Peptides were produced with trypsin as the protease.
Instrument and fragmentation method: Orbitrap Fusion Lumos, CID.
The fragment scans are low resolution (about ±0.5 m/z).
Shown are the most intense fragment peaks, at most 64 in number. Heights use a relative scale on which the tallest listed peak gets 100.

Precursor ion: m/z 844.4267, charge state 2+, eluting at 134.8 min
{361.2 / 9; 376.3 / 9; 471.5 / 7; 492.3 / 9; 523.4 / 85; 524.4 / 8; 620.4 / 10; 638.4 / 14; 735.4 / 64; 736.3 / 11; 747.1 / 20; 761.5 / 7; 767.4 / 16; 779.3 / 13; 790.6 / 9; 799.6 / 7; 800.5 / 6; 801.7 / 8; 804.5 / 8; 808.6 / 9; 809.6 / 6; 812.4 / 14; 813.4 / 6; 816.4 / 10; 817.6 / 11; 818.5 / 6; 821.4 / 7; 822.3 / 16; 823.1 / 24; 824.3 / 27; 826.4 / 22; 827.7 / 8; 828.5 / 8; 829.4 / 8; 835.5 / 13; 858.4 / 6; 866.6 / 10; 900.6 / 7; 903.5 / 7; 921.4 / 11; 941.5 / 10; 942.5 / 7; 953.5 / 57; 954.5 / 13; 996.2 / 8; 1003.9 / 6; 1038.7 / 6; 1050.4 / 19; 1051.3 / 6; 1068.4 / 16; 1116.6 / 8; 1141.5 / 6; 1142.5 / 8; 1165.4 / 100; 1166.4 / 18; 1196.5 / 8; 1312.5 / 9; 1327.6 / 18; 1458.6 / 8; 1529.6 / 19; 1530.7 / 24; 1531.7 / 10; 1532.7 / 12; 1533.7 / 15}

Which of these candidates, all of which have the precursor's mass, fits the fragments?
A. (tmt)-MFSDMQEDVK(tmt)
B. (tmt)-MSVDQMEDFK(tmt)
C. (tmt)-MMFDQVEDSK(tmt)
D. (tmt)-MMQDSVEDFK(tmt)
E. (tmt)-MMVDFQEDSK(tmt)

Candidate D.

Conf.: 99%
Marked peaks: y(1) = 376.3; y(2) = 523.4; y(3) = 638.4; y(4) = 767.4; y(6) = 953.5; y(7) = 1068.4; y(8) = 1196.5; y(9) = 1327.6; b(1) = 361.2; b(2) = 492.3; b(4) = 735.4; b(5) = 822.3; b(6) = 921.4; b(7) = 1050.4; b(8) = 1165.4; b(9) = 1312.5; b(6)-H2O = 903.5; b(3) or y(3)-H2O = 620.4; p-H2O++ = 835.5; y(2) M+1 = 524.4; b(4) M+1 = 736.3; y(6) M+1 = 954.5; b(7) M+1 = 1051.3; b(8) M+1 = 1166.4